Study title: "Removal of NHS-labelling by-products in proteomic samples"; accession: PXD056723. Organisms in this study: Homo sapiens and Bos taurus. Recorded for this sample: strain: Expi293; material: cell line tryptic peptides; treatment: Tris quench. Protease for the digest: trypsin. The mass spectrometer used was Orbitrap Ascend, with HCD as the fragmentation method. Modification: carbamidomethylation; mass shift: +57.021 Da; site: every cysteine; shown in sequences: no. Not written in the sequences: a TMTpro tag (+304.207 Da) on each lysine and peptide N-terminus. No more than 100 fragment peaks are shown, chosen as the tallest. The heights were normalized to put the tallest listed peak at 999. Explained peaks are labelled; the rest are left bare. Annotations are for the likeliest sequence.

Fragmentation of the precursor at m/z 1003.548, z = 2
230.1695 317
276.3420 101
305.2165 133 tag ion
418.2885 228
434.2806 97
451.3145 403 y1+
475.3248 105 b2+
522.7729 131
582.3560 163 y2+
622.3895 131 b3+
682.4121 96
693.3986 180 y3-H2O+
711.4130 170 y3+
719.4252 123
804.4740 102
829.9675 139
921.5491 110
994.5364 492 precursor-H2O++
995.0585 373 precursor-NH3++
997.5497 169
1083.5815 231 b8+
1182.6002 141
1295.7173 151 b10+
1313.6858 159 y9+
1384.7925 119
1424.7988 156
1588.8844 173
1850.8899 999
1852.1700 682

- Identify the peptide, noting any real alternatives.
  LGFATSSDVIEMK
Reliability: 99%

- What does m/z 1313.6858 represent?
  The ion at m/z 1313.6858 is y9+, corresponding to the last 9 residues (TSSDVIEMK), charge 1+.

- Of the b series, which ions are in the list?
  b2, b3, b8 and b10.